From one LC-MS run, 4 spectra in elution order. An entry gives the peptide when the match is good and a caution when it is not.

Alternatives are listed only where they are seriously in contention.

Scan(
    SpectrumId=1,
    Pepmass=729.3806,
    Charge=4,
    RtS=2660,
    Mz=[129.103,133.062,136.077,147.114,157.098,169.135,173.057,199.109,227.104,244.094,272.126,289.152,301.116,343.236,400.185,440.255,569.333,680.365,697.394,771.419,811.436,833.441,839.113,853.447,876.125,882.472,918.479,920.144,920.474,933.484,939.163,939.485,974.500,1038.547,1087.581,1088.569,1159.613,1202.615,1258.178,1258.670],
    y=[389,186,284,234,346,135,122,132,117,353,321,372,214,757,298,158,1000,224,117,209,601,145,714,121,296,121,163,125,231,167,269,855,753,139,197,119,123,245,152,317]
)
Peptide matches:
* VGDQPTLQLKEKDIM(+15.99)DLYNQPEPVK - 0.99
Formula: C128H208N32O43S
Mass error: +4.8 ppm
Organism: Homo sapiens
Order not fixed by the main ion series: V1-G2, P5-Q8, L9-M15, P21-E22, P23-V24
Peak assignments: 147.114 = y1+ +K, 343.236 = y3+ +PV, 569.333 = y5+ +PE, 697.394 = y6+ +Q, 811.436 = y7+ +N, 974.500 = y8+ +Y, 1087.581 = y9+ +L, 1202.615 = y10+ +D, 1038.547 = y17++, 1258.178 = y21++, 839.113 = y21+++, 920.144 = y23+++ +DQ, 157.098 = b2+ +VG, 272.126 = b3+ +D, 400.185 = b4+ +Q, 680.365 = y6-NH3+, 129.103 = a2+, 173.057 = internal-GD, 199.109 = internal-PT, 227.104 = internal-PE, 244.094 = internal-DQ, 301.116 = internal-GDQ, 440.255 = internal-QPTL, 136.077 = Y immonium, 920.474 = y23+++ isotope, 1258.670 = y21++ isotope

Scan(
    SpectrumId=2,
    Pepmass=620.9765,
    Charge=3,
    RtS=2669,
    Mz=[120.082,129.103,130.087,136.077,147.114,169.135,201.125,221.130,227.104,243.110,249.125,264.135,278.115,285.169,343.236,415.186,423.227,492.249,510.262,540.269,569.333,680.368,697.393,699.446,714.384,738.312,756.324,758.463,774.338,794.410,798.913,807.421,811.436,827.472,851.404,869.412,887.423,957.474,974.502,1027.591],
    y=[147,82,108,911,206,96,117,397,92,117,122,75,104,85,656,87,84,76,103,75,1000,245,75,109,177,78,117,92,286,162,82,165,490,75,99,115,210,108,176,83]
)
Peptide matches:
* (+42.01)-EKDIMDLYNQPEPVK - 0.99
Formula: C82H129N19O28S
Mass error: +5.5 ppm
Organism: Homo sapiens
Order not fixed by the main ion series: E1-D3, I4-D6, P11-E12, P13-V14
Peak assignments: 147.114 = y1+ +K, 343.236 = y3+ +PV, 569.333 = y5+ +PE, 285.169 = y5++, 697.393 = y6+ +Q, 811.436 = y7+ +N, 974.502 = y8+ +Y, 415.186 = b3+ +(+42.01)-EKD, 774.338 = b6+ +IMD, 887.423 = b7+ +L, 129.103 = y1-H2O+, 130.087 = y1-NH3+, 680.368 = y6-NH3+, 794.410 = y7-NH3+, 957.474 = y8-NH3+, 510.262 = b4-H2O+, 756.324 = b6-H2O+, 869.412 = b7-H2O+, 227.104 = internal-PE, 243.110 = internal-NQ, 278.115 = internal-YN, 423.227 = internal-PEPV, 136.077 = Y immonium

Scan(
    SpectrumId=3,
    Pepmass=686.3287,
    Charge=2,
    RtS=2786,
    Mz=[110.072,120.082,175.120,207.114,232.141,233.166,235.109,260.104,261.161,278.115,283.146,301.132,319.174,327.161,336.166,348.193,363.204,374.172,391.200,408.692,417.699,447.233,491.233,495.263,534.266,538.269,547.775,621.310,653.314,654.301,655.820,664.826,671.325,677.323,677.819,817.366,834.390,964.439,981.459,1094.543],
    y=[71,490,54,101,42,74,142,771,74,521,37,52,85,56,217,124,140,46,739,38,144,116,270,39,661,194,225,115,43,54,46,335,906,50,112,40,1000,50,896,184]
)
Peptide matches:
* (+43.01)-SFLFYHSQSGR - 0.99
Formula: C62H86N18O18
Mass error: +4.4 ppm
Organism: Homo sapiens
Order not fixed by the main ion series: none
Peak assignments: 175.120 = y1+ +R, 232.141 = y2+ +G, 319.174 = y3+ +S, 447.233 = y4+ +Q, 534.266 = y5+ +S, 671.325 = y6+ +H, 336.166 = y6++, 834.390 = y7+ +Y, 417.699 = y7++, 981.459 = y8+ +F, 491.233 = y8++, 1094.543 = y9+ +L, 547.775 = y9++, 621.310 = y10++ +F, 278.115 = b2+ +(+43.01)-SF, 391.200 = b3+ +L, 538.269 = b4+ +F, 653.314 = y6-H2O+, 654.301 = y6-NH3+, 327.161 = y6-H2O++, 817.366 = y7-NH3+, 408.692 = y7-H2O++, 964.439 = y8-NH3+, 260.104 = b2-H2O+, 363.204 = a3+, 677.323 = precursor-H2O++, 677.819 = precursor-NH3++, 233.166 = internal-FL-CO, 261.161 = internal-FL, 301.132 = internal-YH, 110.072 = H immonium, 120.082 = F immonium

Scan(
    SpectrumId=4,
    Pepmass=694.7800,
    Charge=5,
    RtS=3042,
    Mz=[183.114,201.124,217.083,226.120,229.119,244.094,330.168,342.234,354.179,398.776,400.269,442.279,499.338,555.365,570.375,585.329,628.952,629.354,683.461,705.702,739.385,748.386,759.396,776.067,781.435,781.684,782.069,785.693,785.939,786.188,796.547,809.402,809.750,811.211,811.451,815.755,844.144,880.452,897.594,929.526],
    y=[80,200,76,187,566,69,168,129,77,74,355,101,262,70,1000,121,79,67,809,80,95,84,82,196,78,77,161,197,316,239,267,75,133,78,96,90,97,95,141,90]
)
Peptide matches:
* IDTPQQGSIQDIN(+0.98)HRVWVLQDQTLIAVPRK - 0.25
* IDTPQQGSIQDINHRVWVLQDQ(+0.98)TLIAVPRK - 0.15
* IDTPQQ(+0.98)GSIQDINHRVWVLQDQTLIAVPRK - 0.15
* IDTPQQGSIQ(+0.98)DINHRVWVLQDQTLIAVPRK - 0.10
These differ only in where the modification sits.
Peak assignments for the first candidate: 400.269 = y3+ +PRK, 499.338 = y4+ +V, 570.375 = y5+ +A, 683.461 = y6+ +I, 342.234 = y6++, 796.547 = y7+ +L, 398.776 = y7++, 897.594 = y8+ +T, 844.144 = y21+++, 628.952 = y27^5, 229.119 = b2+ +ID, 330.168 = b3+ +T, 815.755 = b21+++, 201.124 = a2+, 217.083 = internal-DT, 226.120 = internal-PQ, 244.094 = internal-QD, 354.179 = internal-PQQ

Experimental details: Sample organism: Homo sapiens. Digestion: trypsin. Which fragmentation method? HCD.